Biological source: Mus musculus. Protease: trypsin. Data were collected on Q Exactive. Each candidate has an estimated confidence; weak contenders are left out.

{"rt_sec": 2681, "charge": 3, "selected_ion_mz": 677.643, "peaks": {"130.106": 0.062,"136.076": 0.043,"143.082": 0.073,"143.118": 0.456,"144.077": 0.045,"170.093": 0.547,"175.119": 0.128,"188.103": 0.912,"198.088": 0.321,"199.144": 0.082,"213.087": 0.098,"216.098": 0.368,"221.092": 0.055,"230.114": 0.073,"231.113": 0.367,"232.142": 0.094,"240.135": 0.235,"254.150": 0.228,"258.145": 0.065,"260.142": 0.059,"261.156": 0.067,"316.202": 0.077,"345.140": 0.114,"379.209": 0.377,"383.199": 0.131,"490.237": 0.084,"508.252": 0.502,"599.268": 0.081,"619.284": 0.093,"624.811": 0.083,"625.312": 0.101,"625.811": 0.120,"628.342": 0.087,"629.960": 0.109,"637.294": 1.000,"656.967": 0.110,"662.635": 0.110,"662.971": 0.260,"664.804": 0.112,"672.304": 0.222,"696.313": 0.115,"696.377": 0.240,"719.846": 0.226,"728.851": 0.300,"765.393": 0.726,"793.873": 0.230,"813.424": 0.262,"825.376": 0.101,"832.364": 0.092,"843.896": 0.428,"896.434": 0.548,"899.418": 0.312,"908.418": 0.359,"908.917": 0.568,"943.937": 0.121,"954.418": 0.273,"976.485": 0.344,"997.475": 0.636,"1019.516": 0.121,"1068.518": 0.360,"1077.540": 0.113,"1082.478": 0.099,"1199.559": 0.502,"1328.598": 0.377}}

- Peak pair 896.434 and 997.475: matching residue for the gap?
  The interval measures 101.041 and matches threonine (T), residue mass 101.048.

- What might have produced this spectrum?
  (cam)-SAETEKEMATMKEEFGR - 90%

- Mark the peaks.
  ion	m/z
y1+	175.119
y2+	232.142
y3+	379.209
y4+	508.252
y5+	637.294
y6+	765.393
y6++	383.199
y7+	896.434
y8+	997.475
y9+	1068.518
y10+	1199.559
y11+	1328.598
y11++	664.804
y12++	728.851
y14++	843.896
y15++	908.418
y16++	943.937
b2+	216.098
b3+	345.140
b7+	832.364
y4-H2O+	490.237
y5-H2O+	619.284
y12-H2O++	719.846
y15-H2O++	899.418
b2-H2O+	198.088
a2+	188.103
internal-EK-H2O	240.135
internal-EK	258.145
internal-MK	260.142
y15++ iso1	908.917